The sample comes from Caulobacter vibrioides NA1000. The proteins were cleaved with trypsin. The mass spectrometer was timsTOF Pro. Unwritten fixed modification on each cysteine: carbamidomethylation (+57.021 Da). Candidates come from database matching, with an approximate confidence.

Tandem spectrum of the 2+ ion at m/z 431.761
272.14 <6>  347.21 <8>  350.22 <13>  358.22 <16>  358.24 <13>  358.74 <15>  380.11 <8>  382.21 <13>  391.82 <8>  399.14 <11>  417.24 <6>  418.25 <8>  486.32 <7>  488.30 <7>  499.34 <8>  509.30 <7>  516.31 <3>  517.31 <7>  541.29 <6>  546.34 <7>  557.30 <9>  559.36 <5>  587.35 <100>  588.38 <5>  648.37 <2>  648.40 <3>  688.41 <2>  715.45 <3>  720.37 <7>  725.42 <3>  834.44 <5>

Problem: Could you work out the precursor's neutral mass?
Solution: 861.507 Da, calculated as (m/z − 1.00728) × 2.

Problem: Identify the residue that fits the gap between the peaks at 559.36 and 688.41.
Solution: The interval measures 129.05 and matches glutamate (E), residue mass 129.04.

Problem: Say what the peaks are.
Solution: 417.24 is y3 +IER | 516.31 is y4 +V | 587.35 is y5 +A | 715.45 is y6 +K | 358.22 is y6++ | 347.21 is b3 +FKA | 559.36 is b5 +VI | 688.41 is b6 +E

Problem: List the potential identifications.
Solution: FKAVIER
Assignment confidence: 99%
Other candidates: none found

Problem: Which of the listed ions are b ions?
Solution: b3, b5 and b6.

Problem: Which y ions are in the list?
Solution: y3, y4, y5 and y6.